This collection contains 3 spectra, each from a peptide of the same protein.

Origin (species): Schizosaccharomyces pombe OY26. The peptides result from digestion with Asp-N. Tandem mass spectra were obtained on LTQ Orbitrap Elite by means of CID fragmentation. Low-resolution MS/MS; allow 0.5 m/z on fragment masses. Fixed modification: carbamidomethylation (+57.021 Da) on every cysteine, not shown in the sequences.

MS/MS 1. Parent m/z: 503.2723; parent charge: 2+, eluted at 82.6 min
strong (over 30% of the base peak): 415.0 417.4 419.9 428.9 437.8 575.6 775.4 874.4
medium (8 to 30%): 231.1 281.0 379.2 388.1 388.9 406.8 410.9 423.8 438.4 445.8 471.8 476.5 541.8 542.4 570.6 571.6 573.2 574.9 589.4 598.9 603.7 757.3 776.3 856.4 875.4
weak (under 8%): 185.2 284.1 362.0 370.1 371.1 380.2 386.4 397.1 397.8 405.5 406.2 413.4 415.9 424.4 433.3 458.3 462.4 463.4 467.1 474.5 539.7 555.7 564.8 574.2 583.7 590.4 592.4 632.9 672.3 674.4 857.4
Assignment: DGPFRTTVL [very strong, 99%]
Peak identities: 231.1 y2, 417.4 y7^2, 433.3 y4, 437.8 b8^2, 445.8 y8^2, 573.2 b5, 574.2 b5+i, 589.4 y5, 590.4 y5+i, 674.4 b6, 757.3 b7-H2O, 775.4 b7, 776.3 b7+i, 856.4 b8-H2O, 874.4 b8, 875.4 b8+i

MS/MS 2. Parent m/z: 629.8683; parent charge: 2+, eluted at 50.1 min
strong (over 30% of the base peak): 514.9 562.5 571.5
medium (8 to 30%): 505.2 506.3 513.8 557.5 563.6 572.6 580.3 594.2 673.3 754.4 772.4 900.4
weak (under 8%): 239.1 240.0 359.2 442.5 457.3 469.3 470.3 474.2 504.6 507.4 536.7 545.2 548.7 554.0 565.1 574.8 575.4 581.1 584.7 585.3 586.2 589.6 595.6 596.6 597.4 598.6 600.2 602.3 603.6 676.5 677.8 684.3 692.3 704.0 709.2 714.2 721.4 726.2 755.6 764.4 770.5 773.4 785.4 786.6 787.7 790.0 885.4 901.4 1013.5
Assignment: DAMRAKVQKLV [very strong, 99%]
Peak identities: 359.2 y3, 469.3 y4-H2O, 474.2 b4, 514.9 b9^2, 545.2 b5, 562.5 b10-H2O^2, 571.5 b10^2, 586.2 y5, 673.3 b6, 754.4 b7-H2O, 772.4 b7, 773.4 b7+i, 785.4 y7, 900.4 b8, 901.4 b8+i

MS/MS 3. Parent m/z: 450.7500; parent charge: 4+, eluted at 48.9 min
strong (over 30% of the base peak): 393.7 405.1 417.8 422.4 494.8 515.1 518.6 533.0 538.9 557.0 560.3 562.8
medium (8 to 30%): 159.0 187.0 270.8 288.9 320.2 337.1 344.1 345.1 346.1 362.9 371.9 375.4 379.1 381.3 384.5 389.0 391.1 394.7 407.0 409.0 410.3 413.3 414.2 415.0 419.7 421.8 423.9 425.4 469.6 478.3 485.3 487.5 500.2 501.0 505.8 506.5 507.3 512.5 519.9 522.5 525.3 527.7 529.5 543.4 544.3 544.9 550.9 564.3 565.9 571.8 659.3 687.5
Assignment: DAMRAKVQKLVDKPSN [very strong, 99%]
Peak identities: 187.0 b2, 515.1 y9^2 or b9^2, 538.9 y14^3, 557.0 b15^3, 560.3 y5, 564.3 y10^2, 659.3 y6

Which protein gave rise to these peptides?
Protein hob3 (hob3, Q9UUM7).

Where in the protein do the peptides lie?
DGPFRTTVL (107-115), DAMRAKVQKLV (143-153), DAMRAKVQKLVDKPSN (143-158).

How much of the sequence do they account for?
9% of the sequence (25 out of 264 residues).